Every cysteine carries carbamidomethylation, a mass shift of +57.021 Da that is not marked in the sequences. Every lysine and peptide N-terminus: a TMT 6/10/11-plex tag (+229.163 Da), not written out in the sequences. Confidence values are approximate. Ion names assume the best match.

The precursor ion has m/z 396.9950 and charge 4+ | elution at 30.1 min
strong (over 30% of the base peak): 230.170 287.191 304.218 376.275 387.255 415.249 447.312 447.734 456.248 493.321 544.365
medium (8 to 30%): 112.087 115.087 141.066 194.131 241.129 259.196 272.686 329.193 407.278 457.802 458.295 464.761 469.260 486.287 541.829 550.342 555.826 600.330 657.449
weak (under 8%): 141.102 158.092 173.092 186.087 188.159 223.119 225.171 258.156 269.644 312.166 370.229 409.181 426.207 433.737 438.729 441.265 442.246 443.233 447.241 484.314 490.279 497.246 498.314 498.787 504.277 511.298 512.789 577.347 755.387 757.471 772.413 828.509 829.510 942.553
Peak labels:
376.275: y_1 +K
447.312: y_2 +A
544.365: y_3 +P
272.686: y_3²⁺
657.449: y_4 +I
407.278: y_5²⁺ +R
457.802: y_6²⁺ +T
493.321: y_7²⁺ +A
550.342: y_8²⁺ +N
287.191: b_1 +G
415.249: b_2 +Q
486.287: b_3 +A
600.330: b_4 +N
772.413: b_6 +AT
464.761: b_7²⁺ +R
484.314: y_7-H2O²⁺
541.829: y_8-NH3²⁺
577.347: y_9-NH3²⁺
469.260: b_3-NH3
755.387: b_6-NH3
456.248: b_7-NH3²⁺
512.789: b_8-NH3²⁺
259.196: a_1
387.255: a_2
458.295: a_3
158.092: internal-AN-CO
173.092: internal-AT
186.087: internal-AN
258.156: internal-TR
329.193: internal-ATR
443.233: internal-NATR
112.087: imm. R-NH3
230.170: whole tag
Top hit: GQANATRIPAK [0.99]
Molecular formula: C63[13C]8H123N19[15N]2O19
Monoisotopic mass: 1583.9513 Da
Mass error: -0.3 ppm
Matched intensity: 74%
Protein match: Microtubule-associated protein tau (MAPT, P10636)
Protein positions: 481-491
Precursor neutral mass: 1583.951 Da

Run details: Digestion of the proteins employed trypsin.